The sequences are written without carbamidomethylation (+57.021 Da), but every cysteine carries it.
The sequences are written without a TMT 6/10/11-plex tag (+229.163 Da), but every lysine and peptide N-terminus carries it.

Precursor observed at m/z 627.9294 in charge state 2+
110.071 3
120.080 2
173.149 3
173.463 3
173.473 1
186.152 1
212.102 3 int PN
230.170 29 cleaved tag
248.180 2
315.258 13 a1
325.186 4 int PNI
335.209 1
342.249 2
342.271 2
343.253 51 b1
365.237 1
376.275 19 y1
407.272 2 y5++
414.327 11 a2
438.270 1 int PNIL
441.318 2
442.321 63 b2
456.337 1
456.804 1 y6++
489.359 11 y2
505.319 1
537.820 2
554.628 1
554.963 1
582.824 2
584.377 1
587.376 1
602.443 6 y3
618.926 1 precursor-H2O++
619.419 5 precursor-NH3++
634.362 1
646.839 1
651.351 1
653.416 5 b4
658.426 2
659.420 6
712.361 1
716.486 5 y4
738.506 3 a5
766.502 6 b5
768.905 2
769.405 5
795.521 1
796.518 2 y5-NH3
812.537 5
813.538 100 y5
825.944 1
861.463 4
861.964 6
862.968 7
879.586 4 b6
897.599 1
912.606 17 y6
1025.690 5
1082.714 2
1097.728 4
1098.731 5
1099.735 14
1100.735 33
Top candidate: LVPNILK
Conf.: 0.99
Elemental formula: C54[13C]8H109N11[15N]2O13
Share of listed intensity explained: 72%
Source protein: Carboxypeptidase (CTHT_0026440, G0S6J5)
Position in protein: 452-458
Observed mass: 1253.844 Da

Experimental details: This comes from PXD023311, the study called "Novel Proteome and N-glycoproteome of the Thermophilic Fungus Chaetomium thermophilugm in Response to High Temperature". This one is from Thermochaetoides thermophila. Recorded for this sample: strain: CGMCC 3.17990; material: mycelium; medium: CCM medium; time: 3 days growth; temperature: 30, 50 and 55 °C mixed in one TMT set; fraction: 14. Proteins were subjected to digestion with trypsin. Spectra were acquired by HCD fragmentation; the instrument was Q Exactive Plus.